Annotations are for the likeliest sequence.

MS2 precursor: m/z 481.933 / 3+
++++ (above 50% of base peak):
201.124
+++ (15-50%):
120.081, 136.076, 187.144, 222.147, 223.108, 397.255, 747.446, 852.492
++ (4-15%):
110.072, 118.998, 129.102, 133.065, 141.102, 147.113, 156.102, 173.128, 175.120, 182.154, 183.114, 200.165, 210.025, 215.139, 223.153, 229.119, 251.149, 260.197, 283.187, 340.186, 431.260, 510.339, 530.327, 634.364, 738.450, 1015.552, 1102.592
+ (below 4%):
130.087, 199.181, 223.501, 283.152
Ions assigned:
ion	m/z
H immonium	110.072
y1-H2O	129.102
y1-NH3	130.087
Y immonium	136.076
y1	147.113
a2	201.124
int(IH-CO)	223.153
b2	229.119
int(IH)	251.149
y2	260.197
y3	397.255
y4	510.339
y6	738.450
y7	852.492
y8	1015.552
y9	1102.592
Candidate peptides:
#1 DIISYNDIIHLK: 0.99
PTMs: none | Elemental formula: C66H106N16O20 | Calculated monoisotopic mass: 1442.7769 Da | Matched intensity: 54%

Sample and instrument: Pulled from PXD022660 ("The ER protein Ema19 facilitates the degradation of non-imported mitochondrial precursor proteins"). The study's record names Chlamydomonas reinhardtii and Saccharomyces cerevisiae. Sample details: material: cell lysate; medium: full medium with 2% glucose; extract: GFP-Trap co-immunoprecipitation, on-bead tryptic digest. The digest was prepared with trypsin. Run on Q Exactive HF. Where isotope peaks gave a fragment's charge, it was converted to its singly charged m/z.